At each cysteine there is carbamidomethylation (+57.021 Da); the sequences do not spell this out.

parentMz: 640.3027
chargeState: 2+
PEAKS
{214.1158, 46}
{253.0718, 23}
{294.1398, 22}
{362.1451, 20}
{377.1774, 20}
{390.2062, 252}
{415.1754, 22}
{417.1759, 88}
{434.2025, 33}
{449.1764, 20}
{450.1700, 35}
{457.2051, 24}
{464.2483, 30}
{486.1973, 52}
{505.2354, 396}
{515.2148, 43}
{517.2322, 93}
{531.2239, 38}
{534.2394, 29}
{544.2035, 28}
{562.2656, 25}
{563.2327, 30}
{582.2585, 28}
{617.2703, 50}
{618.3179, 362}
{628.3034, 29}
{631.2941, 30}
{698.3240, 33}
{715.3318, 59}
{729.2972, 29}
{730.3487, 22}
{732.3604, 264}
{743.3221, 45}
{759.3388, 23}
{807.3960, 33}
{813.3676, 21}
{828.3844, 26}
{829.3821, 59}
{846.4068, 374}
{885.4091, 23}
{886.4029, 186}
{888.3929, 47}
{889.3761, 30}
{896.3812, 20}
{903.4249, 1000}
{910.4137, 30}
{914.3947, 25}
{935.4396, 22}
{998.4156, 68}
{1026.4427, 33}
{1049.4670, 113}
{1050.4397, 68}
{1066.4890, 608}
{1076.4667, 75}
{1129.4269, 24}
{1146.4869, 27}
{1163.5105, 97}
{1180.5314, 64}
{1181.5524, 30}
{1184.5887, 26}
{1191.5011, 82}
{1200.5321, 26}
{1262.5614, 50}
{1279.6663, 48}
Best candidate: VNYGNNIDSQR
Chance of being right: 99%
PTMs: none
Formula: C52H82N18O20
Error: -3.5 ppm
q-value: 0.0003
Protein: Beta-galactosidase-1-like protein 2 (Glb1l2, Q3UPY5)
Protein positions: 491-501
Species: Mus musculus
Labelled peaks:
| m/z | ion |
|---|---|
| 390.21 | y3 |
| 505.24 | y4 |
| 618.32 | y5 |
| 732.36 | y6 |
| 846.41 | y7 |
| 903.42 | y8 |
| 1066.49 | y9 |
| 1180.53 | y10 |
| 214.12 | b2 |
| 377.18 | b3 |
| 434.20 | b4 |
| 715.33 | y6-NH3 |
| 829.38 | y7-NH3 |
| 885.41 | y8-H2O |
| 886.40 | y8-NH3 |
| 1049.47 | y9-NH3 |
| 1163.51 | y10-NH3 |
| 582.26 | y10-NH3^2+ |
| 417.18 | b4-NH3 |
| 631.29 | precursor-H2O^2+ |
| 449.18 | NYGN internal |
| 457.21 | NNID internal |

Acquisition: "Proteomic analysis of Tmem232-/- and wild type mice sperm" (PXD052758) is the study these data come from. Sample species: Mus musculus. Sample conditions: material: sperm from caudal epididymis; time: 8 weeks old; multiplexed genotypes: Tmem232 knockout and wild type. The proteins underwent trypsin digestion. MS/MS acquired on timsTOF Pro. Fragment peaks have been charge-reduced to 1+ wherever their charge could be determined.